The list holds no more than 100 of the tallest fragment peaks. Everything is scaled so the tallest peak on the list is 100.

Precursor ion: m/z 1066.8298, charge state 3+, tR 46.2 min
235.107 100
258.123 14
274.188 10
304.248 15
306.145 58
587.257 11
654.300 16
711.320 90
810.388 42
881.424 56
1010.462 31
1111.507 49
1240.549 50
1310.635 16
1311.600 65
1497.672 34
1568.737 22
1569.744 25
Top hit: SFASPGGPMIGHYTQVAWAETEAVGC(+57.02)GYVR
ID confidence: fairly confident
Could also be: -
Molecular formula: C142H208N38O43S2
Monoisotopic mass: 3197.4699 Da
Mass error: -0.7 ppm
Share of listed intensity explained: 94%
Backbone bonds with an ion: 13 of 29
Order taken from the database: S1-F2, S4-V16, C26-Y28, V29-R30
Matched peaks: b2 (235.107), internal-AW (258.123), y2 (274.188), b3 (306.145), y5 (654.300), y6 (711.320), y7 (810.388), y8 (881.424), y9 (1010.462), y10 (1111.507), y11 (1240.549), y12 (1311.600), y13 (1497.672), y14 (1568.737), y14 isotope (1569.744)

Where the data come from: The sample was obtained from Hemiscolopendra marginata. Experimental condition: material: whole venom; treatment: spiked with E. coli protein standards. Protease for the digest: trypsin. MS used: Q Exactive.